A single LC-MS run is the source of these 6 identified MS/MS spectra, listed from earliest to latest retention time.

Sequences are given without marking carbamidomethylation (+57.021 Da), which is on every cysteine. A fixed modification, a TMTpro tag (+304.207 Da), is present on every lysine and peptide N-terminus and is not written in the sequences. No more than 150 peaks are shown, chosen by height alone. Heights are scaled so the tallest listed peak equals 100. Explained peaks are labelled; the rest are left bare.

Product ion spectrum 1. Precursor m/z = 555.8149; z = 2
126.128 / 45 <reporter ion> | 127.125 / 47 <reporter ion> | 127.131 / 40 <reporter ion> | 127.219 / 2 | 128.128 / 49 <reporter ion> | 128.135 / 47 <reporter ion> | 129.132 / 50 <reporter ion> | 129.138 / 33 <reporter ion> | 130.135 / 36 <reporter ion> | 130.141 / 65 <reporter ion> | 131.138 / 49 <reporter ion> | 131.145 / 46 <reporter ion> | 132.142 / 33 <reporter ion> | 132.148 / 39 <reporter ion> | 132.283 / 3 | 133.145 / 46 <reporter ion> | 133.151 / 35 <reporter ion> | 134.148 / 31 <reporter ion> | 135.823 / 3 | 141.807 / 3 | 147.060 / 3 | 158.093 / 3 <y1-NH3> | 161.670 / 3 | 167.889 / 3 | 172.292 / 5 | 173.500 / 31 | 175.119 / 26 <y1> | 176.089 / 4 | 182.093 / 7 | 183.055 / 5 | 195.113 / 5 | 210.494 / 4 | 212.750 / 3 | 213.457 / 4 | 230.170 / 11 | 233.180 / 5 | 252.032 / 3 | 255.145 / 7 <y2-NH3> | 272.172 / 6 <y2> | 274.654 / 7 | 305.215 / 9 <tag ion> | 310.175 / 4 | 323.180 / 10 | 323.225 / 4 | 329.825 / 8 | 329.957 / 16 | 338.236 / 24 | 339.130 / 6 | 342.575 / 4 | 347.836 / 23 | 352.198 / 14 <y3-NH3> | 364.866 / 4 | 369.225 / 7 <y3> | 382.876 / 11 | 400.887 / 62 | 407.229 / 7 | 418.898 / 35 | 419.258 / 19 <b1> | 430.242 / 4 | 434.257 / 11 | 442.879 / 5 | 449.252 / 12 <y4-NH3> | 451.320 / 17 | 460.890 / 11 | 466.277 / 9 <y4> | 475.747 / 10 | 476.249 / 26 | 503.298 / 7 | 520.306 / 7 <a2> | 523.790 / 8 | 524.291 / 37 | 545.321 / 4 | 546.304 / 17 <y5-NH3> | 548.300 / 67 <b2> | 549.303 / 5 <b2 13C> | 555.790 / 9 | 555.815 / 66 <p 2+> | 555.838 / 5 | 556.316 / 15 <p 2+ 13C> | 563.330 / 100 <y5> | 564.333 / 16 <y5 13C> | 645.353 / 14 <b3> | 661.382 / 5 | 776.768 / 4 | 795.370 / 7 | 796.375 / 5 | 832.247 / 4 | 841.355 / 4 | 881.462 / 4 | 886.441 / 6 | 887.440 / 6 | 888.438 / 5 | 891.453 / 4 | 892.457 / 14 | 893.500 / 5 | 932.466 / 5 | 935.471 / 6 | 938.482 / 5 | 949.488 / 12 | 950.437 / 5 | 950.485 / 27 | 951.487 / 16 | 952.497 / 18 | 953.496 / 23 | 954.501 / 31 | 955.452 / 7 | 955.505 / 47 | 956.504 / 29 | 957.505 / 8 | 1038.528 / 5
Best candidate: NEPPPPR, confident, 99%
Elemental formula: C43[13C]7H80N12[15N]2O14
Precursor mass error: -0.1 ppm
Neutral mass: 1109.615 Da

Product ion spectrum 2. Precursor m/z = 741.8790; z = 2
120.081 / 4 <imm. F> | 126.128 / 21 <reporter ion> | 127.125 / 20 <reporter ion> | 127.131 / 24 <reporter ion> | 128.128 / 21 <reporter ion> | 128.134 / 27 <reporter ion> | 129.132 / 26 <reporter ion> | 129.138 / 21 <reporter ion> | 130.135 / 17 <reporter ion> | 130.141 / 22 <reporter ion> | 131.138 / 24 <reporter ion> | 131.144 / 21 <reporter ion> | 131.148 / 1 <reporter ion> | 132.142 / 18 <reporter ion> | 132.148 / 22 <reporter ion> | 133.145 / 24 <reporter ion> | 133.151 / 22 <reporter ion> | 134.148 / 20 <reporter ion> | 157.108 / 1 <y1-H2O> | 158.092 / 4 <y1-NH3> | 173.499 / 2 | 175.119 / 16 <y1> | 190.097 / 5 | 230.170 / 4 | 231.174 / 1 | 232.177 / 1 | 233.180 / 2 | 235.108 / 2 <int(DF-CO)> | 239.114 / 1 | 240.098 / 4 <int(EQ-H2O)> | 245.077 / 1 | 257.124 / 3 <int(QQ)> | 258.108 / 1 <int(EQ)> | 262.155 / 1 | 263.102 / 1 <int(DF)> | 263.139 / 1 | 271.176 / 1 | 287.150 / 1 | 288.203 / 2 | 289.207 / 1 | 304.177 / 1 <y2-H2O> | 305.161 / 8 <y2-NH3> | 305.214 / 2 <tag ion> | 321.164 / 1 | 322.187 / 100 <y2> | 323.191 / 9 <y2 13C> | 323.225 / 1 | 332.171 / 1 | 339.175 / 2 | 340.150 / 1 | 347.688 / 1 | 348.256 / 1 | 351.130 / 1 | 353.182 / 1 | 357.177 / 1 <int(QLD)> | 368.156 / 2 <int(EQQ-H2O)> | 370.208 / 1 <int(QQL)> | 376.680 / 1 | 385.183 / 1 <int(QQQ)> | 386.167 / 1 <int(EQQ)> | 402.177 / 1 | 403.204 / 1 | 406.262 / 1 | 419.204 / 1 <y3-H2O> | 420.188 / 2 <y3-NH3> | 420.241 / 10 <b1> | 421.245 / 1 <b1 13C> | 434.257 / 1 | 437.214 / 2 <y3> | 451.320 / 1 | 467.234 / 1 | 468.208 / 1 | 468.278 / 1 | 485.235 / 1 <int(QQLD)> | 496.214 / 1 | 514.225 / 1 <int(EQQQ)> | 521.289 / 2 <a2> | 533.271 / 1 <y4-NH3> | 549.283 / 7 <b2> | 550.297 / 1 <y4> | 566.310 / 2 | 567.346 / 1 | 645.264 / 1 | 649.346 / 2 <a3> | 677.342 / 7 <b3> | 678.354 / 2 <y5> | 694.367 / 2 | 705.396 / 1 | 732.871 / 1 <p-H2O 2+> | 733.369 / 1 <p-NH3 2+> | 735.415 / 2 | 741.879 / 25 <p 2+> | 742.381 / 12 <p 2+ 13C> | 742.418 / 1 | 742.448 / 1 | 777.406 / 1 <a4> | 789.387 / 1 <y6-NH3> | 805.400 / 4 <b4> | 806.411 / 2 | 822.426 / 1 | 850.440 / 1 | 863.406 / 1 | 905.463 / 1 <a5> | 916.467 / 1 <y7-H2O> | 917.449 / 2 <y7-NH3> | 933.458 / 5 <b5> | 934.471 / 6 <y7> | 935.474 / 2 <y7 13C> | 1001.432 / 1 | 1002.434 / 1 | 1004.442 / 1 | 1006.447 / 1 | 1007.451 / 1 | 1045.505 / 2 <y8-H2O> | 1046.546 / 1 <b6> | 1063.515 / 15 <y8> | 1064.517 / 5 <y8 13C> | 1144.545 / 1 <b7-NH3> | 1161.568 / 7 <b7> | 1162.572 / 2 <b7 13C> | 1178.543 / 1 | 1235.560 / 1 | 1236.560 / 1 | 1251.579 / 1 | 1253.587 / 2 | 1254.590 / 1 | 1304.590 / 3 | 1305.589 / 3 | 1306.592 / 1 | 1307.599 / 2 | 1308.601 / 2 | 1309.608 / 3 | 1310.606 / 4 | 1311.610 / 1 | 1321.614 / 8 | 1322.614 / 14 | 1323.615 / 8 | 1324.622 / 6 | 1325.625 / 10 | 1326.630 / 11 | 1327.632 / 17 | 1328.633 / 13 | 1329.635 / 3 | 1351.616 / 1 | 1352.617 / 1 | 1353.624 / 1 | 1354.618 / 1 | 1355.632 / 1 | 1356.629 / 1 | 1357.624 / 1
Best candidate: DEQQQLDFR, confident, 99%
Elemental formula: C57[13C]7H100N16[15N]2O22
Precursor mass error: -0.0 ppm
Neutral mass: 1481.743 Da

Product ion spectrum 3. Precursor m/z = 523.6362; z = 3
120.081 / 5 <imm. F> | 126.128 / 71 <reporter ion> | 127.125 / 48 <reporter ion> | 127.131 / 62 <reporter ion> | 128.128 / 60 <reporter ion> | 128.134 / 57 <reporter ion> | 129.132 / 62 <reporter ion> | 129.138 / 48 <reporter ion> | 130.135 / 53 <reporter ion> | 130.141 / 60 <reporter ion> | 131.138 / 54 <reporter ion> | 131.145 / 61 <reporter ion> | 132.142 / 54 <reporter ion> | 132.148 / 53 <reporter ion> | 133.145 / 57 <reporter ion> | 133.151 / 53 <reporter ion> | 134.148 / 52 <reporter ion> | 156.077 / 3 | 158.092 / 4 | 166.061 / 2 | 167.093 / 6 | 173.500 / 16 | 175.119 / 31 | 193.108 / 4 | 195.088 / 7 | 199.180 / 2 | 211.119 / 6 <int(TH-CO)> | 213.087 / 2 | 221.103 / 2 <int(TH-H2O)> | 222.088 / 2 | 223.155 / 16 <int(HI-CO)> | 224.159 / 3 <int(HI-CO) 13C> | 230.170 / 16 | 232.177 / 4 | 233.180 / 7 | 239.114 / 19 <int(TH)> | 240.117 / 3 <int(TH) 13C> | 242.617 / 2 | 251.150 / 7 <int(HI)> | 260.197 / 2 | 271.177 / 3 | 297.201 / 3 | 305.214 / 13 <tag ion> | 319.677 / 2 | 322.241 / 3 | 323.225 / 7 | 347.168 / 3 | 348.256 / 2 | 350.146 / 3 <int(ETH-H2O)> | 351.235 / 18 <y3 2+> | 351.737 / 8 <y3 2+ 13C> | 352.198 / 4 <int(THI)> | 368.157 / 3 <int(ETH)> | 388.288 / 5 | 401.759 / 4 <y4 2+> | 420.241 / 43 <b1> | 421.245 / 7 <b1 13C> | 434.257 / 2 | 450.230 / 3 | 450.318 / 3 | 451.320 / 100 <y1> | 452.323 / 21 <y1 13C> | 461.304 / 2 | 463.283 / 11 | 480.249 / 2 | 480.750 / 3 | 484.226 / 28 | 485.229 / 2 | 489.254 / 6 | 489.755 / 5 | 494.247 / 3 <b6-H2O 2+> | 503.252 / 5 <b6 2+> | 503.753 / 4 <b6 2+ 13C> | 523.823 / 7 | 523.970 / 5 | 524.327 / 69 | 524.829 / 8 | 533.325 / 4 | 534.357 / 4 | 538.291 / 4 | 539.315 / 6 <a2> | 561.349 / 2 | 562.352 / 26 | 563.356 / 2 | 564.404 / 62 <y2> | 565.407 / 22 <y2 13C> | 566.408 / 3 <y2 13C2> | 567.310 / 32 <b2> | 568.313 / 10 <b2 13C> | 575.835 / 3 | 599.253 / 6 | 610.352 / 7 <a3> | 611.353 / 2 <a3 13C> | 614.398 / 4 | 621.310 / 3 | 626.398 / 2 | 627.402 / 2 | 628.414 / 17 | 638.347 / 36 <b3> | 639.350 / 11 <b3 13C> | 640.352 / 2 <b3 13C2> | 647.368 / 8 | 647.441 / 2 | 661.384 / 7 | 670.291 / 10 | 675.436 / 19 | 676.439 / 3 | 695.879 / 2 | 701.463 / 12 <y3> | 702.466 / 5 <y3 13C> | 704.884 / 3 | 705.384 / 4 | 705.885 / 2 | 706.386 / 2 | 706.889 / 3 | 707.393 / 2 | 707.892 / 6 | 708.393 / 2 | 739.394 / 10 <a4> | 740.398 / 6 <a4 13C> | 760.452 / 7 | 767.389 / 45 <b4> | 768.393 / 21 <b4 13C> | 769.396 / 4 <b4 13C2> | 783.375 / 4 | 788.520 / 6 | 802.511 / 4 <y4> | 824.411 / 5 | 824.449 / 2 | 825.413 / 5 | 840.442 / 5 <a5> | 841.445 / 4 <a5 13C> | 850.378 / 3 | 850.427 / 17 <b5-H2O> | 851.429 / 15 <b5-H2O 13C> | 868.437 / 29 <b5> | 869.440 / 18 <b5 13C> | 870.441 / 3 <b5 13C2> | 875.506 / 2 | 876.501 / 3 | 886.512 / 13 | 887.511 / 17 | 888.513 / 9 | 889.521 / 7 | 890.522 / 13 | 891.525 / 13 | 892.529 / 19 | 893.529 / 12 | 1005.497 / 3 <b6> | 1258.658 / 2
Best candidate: DFAETHIK, confident, 99%
Elemental formula: C59[13C]14H115N13[15N]4O20
Precursor mass error: +0.8 ppm
Protein: Leucine-rich PPR motif-containing protein, mitochondrial (Lrpprc, Q5SGE0)
Neutral mass: 1567.887 Da

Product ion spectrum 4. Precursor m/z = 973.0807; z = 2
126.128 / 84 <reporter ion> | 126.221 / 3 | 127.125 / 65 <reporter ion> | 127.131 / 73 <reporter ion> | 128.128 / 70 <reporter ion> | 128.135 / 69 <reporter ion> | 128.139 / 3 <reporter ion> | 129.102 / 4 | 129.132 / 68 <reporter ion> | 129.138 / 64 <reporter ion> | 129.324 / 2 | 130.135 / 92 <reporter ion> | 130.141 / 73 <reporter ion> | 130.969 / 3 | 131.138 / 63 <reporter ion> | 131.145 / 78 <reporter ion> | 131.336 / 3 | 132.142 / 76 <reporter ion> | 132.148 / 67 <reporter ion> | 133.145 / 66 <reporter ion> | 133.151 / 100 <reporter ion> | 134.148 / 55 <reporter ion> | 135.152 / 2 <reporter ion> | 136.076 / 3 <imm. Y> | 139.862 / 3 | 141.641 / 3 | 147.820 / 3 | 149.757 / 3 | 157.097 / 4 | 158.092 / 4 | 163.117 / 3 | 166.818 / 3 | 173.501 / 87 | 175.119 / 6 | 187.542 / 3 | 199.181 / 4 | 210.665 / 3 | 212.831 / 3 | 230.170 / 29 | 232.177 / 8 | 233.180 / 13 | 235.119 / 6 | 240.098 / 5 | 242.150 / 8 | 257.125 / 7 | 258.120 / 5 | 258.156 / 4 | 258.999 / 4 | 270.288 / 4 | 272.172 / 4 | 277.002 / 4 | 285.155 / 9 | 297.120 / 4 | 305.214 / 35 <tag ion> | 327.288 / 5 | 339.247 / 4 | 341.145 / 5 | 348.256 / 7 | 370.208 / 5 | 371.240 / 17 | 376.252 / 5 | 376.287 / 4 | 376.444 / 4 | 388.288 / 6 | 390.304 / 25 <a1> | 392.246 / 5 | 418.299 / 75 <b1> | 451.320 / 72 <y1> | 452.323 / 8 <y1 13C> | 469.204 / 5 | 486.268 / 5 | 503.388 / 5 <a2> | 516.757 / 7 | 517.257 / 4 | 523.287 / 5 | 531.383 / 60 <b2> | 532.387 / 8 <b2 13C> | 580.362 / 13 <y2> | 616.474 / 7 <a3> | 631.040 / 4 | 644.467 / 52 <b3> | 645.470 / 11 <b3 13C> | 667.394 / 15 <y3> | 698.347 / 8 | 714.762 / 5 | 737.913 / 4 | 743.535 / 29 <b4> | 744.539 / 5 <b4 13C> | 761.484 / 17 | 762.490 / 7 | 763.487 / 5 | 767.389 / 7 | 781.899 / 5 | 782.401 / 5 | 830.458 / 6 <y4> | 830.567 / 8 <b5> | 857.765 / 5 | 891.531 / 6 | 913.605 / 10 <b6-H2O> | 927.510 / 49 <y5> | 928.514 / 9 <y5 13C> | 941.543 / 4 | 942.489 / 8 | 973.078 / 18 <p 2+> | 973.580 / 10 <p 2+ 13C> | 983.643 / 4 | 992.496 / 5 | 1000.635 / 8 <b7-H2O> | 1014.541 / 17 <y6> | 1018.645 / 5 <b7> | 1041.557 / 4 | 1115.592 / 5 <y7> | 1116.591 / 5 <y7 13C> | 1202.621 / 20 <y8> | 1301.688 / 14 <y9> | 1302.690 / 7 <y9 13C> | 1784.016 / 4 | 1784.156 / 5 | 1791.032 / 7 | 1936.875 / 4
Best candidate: LLIVSTSPYSEK, confident, 99%
Elemental formula: C77[13C]14H151N15[15N]4O26
Precursor mass error: +2.0 ppm
Protein: RuvB-like helicase (Ruvbl2, A0A8I6AAZ0)
Neutral mass: 1944.147 Da

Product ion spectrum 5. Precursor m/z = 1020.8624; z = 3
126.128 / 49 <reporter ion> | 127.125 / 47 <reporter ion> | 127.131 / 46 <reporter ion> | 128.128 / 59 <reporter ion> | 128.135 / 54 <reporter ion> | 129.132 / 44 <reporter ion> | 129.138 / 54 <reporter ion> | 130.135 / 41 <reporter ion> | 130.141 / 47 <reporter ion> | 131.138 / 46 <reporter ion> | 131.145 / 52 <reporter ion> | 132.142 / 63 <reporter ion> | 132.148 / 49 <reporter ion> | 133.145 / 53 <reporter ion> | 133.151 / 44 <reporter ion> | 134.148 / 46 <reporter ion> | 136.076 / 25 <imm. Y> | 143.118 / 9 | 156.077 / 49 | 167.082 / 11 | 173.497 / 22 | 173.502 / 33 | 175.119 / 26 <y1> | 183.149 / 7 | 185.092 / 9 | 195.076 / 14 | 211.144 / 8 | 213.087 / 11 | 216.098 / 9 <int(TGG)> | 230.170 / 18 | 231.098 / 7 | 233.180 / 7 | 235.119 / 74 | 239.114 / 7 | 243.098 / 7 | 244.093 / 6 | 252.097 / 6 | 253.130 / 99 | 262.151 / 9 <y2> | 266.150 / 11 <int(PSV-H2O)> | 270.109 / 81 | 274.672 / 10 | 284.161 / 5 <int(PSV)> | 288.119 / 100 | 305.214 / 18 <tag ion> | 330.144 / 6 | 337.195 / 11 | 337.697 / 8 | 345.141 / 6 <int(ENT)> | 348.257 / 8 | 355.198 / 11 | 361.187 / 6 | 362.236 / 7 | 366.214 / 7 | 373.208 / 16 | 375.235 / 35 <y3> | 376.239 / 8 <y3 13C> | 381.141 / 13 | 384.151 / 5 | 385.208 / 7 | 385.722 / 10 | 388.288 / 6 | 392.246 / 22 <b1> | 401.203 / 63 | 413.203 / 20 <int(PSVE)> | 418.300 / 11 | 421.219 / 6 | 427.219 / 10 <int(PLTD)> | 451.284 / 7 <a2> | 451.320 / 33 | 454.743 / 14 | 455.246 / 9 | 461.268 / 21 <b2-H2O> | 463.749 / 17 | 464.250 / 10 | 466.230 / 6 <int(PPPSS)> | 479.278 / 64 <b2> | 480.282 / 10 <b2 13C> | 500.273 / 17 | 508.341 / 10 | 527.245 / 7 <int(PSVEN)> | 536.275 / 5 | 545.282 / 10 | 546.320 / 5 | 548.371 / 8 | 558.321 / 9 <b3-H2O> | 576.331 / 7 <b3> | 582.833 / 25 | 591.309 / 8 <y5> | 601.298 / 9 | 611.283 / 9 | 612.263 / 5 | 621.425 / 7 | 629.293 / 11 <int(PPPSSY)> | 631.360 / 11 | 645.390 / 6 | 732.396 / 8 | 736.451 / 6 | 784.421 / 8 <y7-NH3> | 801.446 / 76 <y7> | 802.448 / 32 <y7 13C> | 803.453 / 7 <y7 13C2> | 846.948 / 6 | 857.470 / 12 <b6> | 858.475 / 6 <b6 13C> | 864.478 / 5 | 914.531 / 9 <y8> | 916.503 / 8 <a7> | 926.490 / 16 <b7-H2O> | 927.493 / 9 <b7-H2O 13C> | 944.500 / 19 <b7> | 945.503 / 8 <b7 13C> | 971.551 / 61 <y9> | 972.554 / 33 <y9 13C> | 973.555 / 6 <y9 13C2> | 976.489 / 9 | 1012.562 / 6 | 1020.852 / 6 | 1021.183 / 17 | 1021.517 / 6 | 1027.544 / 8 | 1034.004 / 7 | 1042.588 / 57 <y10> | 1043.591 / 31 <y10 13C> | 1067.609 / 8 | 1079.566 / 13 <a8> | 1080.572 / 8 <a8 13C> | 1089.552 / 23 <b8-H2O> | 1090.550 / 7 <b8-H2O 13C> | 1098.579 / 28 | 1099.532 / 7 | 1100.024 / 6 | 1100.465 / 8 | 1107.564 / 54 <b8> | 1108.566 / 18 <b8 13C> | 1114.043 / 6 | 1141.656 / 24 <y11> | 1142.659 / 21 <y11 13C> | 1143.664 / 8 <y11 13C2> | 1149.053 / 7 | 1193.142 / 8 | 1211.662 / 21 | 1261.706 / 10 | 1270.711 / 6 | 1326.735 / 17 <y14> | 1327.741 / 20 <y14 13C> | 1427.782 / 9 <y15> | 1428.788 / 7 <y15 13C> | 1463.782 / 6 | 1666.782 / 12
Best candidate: SSPPPSSYPSVENTGGAVAGLPLTDLSR, confident, 99%
Elemental formula: C127[13C]7H215N33[15N]2O46
Precursor mass error: -2.7 ppm
Protein: NADH:ubiquinone oxidoreductase subunit V3 (Ndufv3, G3V644)
Neutral mass: 3059.565 Da

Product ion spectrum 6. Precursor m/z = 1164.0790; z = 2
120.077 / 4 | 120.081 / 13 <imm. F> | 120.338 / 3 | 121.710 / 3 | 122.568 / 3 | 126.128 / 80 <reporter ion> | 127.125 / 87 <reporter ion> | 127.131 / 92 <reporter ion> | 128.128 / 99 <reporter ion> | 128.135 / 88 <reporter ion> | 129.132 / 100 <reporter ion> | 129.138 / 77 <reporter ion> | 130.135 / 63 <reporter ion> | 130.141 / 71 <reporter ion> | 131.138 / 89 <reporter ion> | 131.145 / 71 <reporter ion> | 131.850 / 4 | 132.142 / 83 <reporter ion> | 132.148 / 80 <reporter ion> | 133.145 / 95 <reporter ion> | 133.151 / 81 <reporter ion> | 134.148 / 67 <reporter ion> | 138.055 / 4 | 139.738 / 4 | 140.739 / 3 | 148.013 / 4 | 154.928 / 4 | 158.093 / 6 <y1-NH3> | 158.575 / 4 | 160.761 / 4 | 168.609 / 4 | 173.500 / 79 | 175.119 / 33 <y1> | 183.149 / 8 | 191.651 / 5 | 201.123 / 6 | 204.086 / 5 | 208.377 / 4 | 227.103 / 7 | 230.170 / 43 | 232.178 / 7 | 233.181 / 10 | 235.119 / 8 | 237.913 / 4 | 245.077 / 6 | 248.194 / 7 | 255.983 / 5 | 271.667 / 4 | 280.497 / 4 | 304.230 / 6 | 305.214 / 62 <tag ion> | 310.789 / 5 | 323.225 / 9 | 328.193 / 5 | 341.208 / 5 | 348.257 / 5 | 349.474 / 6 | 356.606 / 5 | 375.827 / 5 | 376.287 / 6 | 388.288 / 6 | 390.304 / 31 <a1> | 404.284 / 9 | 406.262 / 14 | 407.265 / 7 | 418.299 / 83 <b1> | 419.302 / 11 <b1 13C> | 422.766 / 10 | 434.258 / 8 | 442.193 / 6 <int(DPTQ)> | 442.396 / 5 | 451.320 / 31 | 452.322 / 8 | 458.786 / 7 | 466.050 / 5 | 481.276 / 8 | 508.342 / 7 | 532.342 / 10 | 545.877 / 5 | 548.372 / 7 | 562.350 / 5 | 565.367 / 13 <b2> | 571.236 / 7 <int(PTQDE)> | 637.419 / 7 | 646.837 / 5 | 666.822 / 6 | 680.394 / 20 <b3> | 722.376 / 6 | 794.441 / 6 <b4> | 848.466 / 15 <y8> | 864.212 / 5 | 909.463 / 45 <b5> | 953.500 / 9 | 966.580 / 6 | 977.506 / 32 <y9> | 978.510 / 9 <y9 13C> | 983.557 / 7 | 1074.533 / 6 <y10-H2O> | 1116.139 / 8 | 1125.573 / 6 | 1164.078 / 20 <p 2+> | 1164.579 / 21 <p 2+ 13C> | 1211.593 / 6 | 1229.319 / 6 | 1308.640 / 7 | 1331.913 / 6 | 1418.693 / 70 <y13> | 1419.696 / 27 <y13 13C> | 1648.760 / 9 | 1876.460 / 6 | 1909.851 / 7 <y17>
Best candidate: IFDNDPTQDEMSSLLAAR, probable, 90%
Elemental formula: C93[13C]7H160N24[15N]2O35S
Precursor mass error: -0.1 ppm
Protein: Kalirin (Kalrn, P97924)
Neutral mass: 2326.143 Da

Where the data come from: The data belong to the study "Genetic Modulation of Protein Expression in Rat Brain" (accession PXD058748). The sample was prepared from Rattus norvegicus. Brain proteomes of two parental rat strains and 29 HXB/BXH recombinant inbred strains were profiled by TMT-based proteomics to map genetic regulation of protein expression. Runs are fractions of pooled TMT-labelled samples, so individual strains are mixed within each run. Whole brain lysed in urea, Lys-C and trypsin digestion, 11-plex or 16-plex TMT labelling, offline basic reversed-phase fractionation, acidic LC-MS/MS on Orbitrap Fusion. Sample details: material: whole brain. Enzyme used for proteolysis: trypsin. Recorded with HCD fragmentation (instrument: Orbitrap Fusion).